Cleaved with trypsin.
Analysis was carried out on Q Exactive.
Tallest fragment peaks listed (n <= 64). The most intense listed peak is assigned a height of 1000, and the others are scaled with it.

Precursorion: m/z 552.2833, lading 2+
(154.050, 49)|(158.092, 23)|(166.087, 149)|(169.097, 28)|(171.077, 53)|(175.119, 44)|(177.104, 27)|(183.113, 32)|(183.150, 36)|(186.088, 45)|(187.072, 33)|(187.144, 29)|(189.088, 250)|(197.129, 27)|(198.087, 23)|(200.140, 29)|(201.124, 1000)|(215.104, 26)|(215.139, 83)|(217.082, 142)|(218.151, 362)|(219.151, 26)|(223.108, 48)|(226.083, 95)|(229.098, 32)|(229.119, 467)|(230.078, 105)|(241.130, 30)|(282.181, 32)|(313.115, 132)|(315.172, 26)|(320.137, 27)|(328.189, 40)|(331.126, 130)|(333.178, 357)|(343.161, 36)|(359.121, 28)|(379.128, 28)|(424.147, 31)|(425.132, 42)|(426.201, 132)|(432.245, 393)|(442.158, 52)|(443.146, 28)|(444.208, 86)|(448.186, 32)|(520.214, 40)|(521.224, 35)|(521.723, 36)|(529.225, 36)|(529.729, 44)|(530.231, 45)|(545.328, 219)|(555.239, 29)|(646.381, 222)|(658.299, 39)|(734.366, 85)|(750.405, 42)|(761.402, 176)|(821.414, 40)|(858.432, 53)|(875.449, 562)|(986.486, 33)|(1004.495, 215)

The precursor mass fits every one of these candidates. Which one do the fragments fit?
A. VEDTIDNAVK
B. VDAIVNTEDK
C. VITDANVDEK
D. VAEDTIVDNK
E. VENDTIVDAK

Candidate E. The b and y ion matches total 3 for A, 2 for B, 1 for C, 1 for D and 10 for E.

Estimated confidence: 99%
Matched peaks: 187.072 internal-DA; 187.144 internal-TI-28; 189.088 internal-DT-28; 197.129 internal-TI-18; 200.140 y2-18; 201.124 a2; 215.104 internal-VD; 215.139 internal-TI; 217.082 internal-DT; 218.151 y2; 229.119 b2; 230.078 internal-ND; 313.115 internal-NDT-18; 315.172 a3; 328.189 internal-IVD; 331.126 internal-NDT; 333.178 y3; 343.161 b3; 359.121 internal-END; 432.245 y4; 444.208 internal-NDTI; 545.328 y5; 646.381 y6; 761.402 y7; 858.432 y8-17; 875.449 y8; 986.486 y9-18; 1004.495 y9